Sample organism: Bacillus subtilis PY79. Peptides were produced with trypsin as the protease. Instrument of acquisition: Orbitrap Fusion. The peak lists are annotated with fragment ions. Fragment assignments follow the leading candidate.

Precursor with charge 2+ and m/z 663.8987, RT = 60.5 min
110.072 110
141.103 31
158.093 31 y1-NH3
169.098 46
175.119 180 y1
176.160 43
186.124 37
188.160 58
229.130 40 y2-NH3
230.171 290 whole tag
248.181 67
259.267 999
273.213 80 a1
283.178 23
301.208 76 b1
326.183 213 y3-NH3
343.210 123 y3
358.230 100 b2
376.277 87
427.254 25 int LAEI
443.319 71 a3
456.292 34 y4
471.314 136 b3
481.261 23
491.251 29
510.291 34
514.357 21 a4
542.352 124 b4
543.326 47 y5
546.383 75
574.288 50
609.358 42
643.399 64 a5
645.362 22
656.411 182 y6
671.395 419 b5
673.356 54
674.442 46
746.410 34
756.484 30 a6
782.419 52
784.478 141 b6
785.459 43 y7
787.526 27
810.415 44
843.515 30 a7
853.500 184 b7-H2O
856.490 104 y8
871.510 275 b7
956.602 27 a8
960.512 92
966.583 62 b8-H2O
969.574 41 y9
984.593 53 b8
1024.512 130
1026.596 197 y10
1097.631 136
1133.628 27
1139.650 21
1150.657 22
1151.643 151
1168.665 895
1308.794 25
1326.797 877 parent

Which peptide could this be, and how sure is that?
[TMT6plex]-AGLAEISLPAR [0.99]

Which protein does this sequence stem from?
Aspartate ammonia-lyase (ansB, P26899), residues 307 to 317.